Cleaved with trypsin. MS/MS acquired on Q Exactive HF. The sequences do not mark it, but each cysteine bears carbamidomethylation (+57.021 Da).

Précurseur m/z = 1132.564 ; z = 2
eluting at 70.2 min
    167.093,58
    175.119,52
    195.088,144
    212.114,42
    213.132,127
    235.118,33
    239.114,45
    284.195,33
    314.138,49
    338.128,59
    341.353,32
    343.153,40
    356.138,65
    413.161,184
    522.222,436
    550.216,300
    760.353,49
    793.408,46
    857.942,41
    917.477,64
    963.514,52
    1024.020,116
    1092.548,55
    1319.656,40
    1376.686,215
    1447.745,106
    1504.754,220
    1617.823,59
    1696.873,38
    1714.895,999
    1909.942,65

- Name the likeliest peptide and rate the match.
  SMHGHPLGAGGGIEAVATIMAMR (0.99)

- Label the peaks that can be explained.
  175.119 is y1 | 793.408 is y7 | 963.514 is y9 | 1092.548 is y10 | 1319.656 is y13 | 1376.686 is y14 | 1447.745 is y15 | 1504.754 is y16 | 1617.823 is y17 | 1714.895 is y18 | 857.942 is y18 2+ | 356.138 is b3 | 413.161 is b4 | 550.216 is b5 | 760.353 is b7 | 1696.873 is y18-H2O | 917.477 is y19-H2O 2+ | 338.128 is b3-H2O | 522.222 is a5 | 167.093 is internal HG-CO | 195.088 is internal HG | 235.118 is internal HP

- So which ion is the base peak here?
  The ion y18 gives the peak at m/z 1714.895; it corresponds to the last 18 residues (PLGAGGGIEAVATIMAMR), charge 1+.

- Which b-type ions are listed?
  b3, b4, b5 and b7.